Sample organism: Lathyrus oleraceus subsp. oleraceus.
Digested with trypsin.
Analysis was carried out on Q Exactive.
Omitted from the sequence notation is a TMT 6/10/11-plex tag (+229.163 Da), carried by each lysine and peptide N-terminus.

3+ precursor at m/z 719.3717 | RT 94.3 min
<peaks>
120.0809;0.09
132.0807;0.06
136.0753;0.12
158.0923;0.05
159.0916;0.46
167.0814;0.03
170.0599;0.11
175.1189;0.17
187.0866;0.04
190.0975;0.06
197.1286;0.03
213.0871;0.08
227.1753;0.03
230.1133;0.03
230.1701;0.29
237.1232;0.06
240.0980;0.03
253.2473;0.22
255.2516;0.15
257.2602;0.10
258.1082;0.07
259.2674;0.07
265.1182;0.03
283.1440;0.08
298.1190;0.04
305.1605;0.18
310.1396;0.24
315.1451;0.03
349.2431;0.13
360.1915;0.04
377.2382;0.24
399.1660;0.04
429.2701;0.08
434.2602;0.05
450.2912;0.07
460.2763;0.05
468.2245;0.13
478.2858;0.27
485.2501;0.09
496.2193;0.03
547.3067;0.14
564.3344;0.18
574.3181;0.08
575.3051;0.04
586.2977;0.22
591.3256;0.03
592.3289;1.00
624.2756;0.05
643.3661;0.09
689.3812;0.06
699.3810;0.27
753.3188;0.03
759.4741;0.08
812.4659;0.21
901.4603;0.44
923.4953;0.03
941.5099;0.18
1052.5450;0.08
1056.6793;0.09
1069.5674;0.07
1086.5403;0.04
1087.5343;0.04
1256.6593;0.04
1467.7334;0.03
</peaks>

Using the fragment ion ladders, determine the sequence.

Neutral mass 2155.093 Da (precursor m/z 719.3717, 3+).

We read the y series from the C-terminus, starting from water plus a proton (19.018):
y1 175.1189: +156.1011 = R
y3 485.2501: +310.1312 = a gap that may be F + Y (this step gives no order)
y4 586.2977: +101.0476 = T
y5 699.3810: +113.0833 = L/I
y6 812.4659: +113.0849 = L/I
y7 941.5099: +129.0440 = E
y8 1069.5674: +128.0575 = Q
y ion 1467.7334: +398.1660 = residues not identified by this step
Subtracting the last y ion from MH+: 688.37 = residues not identified by this step

The b series goes from the N-terminus, and its starting value is a proton (1.007):
b1 377.2382: +376.2309 = F with the terminal +229.16
b2 478.2858: +101.0476 = T
b3 592.3289: +114.0431 = N
b4 689.3812: +97.0523 = P
b6 901.4603: +212.0791 = a gap that may be D + P (this step gives no order)
b7 1087.5343: +186.0740 = W

Result: FTNP[212.0791]WQELLT[310.1312]R, incomplete where a mass is shown. L stands for leucine or isoleucine, which have the same mass.

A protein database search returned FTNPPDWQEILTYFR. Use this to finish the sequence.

212.0791 Da is PD, whose residues add up to 212.080.
310.1312 Da is YF, whose residues add up to 310.132.
Total: 2155.094 Da calculated, 2155.093 Da from the precursor.

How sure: 99%
Peak labels: 120.0809 = imm. F, 136.0753 = imm. Y, 158.0923 = y1-NH3, 159.0916 = imm. W, 175.1189 = y1, 213.0871 = PD internal, 227.1753 = IL internal, 230.1133 = QE-CO internal, 230.1701 = tag ion, 237.1232 = TY-CO internal, 240.0980 = QE-H2O internal, 258.1082 = QE internal, 265.1182 = TY internal, 305.1605 = y2-NH3, 310.1396 = PPD internal, 315.1451 = WQ internal, 349.2431 = a1, 377.2382 = b1, 399.1660 = PDW internal, 450.2912 = a2, 460.2763 = b2-H2O, 468.2245 = y3-NH3, 478.2858 = b2, 485.2501 = y3, 496.2193 = PPDW internal, 564.3344 = a3, 574.3181 = b3-H2O, 575.3051 = b3-NH3, 586.2977 = y4, 592.3289 = b3, 624.2756 = PPDWQ internal, 689.3812 = b4, 699.3810 = y5, 753.3188 = PPDWQE internal, 812.4659 = y6, 901.4603 = b6, 923.4953 = y7-H2O, 941.5099 = y7, 1052.5450 = y8-NH3, 1069.5674 = y8, 1087.5343 = b7, 1467.7334 = y11